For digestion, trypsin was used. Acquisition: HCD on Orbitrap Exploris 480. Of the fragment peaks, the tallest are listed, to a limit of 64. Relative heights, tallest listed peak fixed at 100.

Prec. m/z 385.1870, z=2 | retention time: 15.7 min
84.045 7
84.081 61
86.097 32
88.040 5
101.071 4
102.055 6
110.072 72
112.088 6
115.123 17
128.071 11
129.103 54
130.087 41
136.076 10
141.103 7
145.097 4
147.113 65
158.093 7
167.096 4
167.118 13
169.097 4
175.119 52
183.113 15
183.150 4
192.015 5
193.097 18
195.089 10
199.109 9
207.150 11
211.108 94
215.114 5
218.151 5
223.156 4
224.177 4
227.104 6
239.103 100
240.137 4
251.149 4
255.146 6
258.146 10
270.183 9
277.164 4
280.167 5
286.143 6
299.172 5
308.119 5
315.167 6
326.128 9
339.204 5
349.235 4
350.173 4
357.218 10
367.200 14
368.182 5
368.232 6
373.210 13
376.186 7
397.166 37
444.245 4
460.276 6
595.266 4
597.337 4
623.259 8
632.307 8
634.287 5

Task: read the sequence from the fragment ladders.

The precursor is at m/z 385.1870, its charge is 2+, and its neutral mass is 768.359 Da.

We read the y series from the C-terminus, starting from water plus a proton (19.018):
y1 147.113: +128.095 = K
y3 373.210: +226.097 = a mass that would fit E + P
y4 444.245: +71.035 = A
y6 632.307: +188.062 = a mass that would fit G + M, or S + T
From the end of the y ladder to the whole peptide (MH+): 137.06 = H

b ions: N-terminus first, starting mass one proton (1.007):
b2 195.089: +194.082 = a mass that would fit G + H
b3 326.128: +131.039 = M
b4 397.166: +71.038 = A
b6 623.259: +226.093 = a mass that would fit E + P
MH+ less water exceeds the last b ion by 128.10, corresponding to K

The complement of y 632.307 lies 57.02 from b 195.089: G

Putting the steps together: HGMA[226.093 Da]K. This is not a full sequence.

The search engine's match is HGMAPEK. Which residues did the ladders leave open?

226.093 = PE (calculated 226.095)
Total: 768.359 Da calculated, 768.359 Da from the precursor.

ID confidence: high
Fragment matches: 84.045 (E-H2O immonium), 84.081 (K-NH3 immonium), 102.055 (E immonium), 110.072 (H immonium), 129.103 (y1-H2O), 130.087 (y1-NH3), 147.113 (y1), 167.096 (a2), 195.089 (b2), 258.146 (y2-H2O), 308.119 (b3-H2O), 326.128 (b3), 373.210 (y3), 376.186 (precursor-H2O(2+)), 397.166 (b4), 444.245 (y4), 595.266 (a6), 623.259 (b6), 632.307 (y6)